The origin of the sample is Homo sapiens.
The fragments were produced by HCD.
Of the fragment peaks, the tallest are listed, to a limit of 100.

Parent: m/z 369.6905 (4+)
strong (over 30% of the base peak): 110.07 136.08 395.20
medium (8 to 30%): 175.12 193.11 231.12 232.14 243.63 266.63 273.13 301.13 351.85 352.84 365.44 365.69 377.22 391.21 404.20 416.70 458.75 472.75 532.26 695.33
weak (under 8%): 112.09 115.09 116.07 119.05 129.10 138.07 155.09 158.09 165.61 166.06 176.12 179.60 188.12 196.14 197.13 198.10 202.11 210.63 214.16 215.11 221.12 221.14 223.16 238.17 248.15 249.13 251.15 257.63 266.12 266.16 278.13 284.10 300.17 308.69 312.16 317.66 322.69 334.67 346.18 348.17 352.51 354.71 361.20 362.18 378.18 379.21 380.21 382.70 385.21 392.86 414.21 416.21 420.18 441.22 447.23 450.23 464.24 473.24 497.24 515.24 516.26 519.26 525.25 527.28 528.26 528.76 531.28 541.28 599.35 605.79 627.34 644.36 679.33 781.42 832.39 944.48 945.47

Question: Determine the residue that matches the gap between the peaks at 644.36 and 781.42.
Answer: The residue matching the gap of 137.06 is histidine (H), residue mass 137.06.

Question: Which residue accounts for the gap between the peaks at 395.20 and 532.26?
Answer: The residue mass of histidine (H) is 137.06, which matches the gap of 137.06.

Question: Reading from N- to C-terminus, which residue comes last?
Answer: Arginine (R).

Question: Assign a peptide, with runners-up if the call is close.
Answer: HKHQIHYHYGR (confidence 0.99)

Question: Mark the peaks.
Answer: 175.12: y1 +R, 232.14: y2 +G, 395.20: y3 +Y, 198.10: y3^2, 532.26: y4 +H, 266.63: y4^2, 695.33: y5 +Y, 348.17: y5^2, 832.39: y6 +H, 416.70: y6^2, 278.13: y6^3, 945.47: y7 +I, 473.24: y7^2, 605.79: y9^2 +HQ, 404.20: y9^3, 266.16: b2 +HK, 202.11: b3^2 +H, 531.28: b4 +Q, 644.36: b5 +I, 322.69: b5^2, 781.42: b6 +H, 391.21: b6^2, 944.48: b7 +Y, 472.75: b7^2, 541.28: b8^2 +H, 158.09: y1-17, 215.11: y2-17, 378.18: y3-17, 515.24: y4-17, 528.76: y8-17^2, 248.15: b2-18, 249.13: b2-17, 385.21: b3-18, 193.11: b3-18^2, 257.63: b4-17^2, 627.34: b5-17, 382.70: b6-17^2, 464.24: b7-17^2, 238.17: a2, 365.44: parent-17^4, 223.16: int IH-28, 251.15: int IH, 266.12: int HQ, 273.13: int HY-28, 301.13: int HY, 379.21: int HQI, 414.21: int IHY, 516.26: int HQIH, 110.07: Imm-H, 112.09: Imm-R-17, 136.08: Imm-Y, 365.69: parent-17^4+i